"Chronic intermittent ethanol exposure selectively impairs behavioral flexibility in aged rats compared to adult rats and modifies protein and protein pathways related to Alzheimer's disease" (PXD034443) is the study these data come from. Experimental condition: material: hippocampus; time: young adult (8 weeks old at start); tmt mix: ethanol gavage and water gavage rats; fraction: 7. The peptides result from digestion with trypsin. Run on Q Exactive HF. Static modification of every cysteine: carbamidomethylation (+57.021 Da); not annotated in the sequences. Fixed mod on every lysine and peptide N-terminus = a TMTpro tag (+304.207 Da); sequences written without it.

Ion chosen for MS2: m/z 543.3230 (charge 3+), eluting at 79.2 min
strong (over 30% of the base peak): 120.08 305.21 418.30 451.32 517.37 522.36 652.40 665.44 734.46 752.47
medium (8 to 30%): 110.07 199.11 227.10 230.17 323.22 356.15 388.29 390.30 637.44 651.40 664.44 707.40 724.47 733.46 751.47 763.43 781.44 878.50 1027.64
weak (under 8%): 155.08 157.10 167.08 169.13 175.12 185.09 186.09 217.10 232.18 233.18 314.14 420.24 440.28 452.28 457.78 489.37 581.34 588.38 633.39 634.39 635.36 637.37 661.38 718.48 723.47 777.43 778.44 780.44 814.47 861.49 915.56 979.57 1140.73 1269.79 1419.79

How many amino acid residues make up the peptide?
Residues: 9.

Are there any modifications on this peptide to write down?
No, none.

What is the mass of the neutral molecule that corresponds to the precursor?
It comes to 1626.947 Da, via (m/z − 1.00728) × 3.

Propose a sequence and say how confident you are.
IVFSPEEAK
Reliability: 0.99

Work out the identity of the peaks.
immonium F 120.08
internal SP-CO 157.10
internal SP-H2O 167.08
internal SP 185.09
internal PE-CO 199.11
internal PE 227.10
cleaved tag 305.21
internal SPE 314.14
internal PEE 356.15
a1 390.30
b1 418.30
y1 451.32
a2 489.37
b2 517.37
y2 522.36
y3-H2O 633.39
y3 651.40
b3 664.44
a4 723.47
b4-H2O 733.46
b4 751.47
y4 780.44